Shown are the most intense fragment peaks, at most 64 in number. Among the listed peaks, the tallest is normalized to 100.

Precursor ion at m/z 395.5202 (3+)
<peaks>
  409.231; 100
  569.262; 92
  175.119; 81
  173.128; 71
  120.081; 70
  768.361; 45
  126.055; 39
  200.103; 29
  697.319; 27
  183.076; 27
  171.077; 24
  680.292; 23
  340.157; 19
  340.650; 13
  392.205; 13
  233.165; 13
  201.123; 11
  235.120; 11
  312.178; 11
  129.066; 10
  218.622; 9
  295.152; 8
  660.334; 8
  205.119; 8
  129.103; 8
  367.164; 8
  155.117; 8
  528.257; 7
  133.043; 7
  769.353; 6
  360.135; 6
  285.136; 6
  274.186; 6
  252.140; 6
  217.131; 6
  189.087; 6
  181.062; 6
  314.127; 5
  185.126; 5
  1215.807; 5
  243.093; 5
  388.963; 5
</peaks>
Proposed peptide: ESSLAQC(+57.02)PHR
Reliability: 99%
Mods: carbamidomethylation on C7
Theoretical neutral mass: 1183.5404 Da
Error: -1.4 ppm
Intensity explained: 66%
Cleavages seen: 7 of 9
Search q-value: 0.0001
Assignments:
<peaks>
  409.231; 100 = y3
  569.262; 92 = y4
  175.119; 81 = y1
  173.128; 71 = int(SL-CO)
  120.081; 70 = none
  768.361; 45 = y6
  126.055; 39 = none
  200.103; 29 = int(AQ)
  697.319; 27 = y5
  183.076; 27 = none
  171.077; 24 = none
  680.292; 23 = y5-NH3
  340.157; 19 = none
  340.650; 13 = y5-NH3++
  392.205; 13 = y3-NH3
  233.165; 13 = none
  201.123; 11 = int(SL)
  235.120; 11 = int(PH)
  312.178; 11 = y2
  129.066; 10 = none
  218.622; 9 = none
  295.152; 8 = y2-NH3
  660.334; 8 = none
  205.119; 8 = y3++
  129.103; 8 = none
  367.164; 8 = none
  155.117; 8 = none
  528.257; 7 = y9++
  133.043; 7 = immonium C(cam)
  769.353; 6 = none
  360.135; 6 = int(AQC(+57.02))
  285.136; 6 = y4++
  274.186; 6 = none
  252.140; 6 = none
  217.131; 6 = none
  189.087; 6 = a2
  181.062; 6 = none
  314.127; 5 = none
  185.126; 5 = none
  1215.807; 5 = none
  243.093; 5 = none
  388.963; 5 = none
</peaks>

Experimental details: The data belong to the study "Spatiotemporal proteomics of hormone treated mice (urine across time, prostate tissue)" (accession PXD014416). Material from Mus musculus was analysed. Sample conditions: material: prostate; treatment: untreated; time: 8 weeks. Digest: trypsin. Acquisition: HCD on Q Exactive.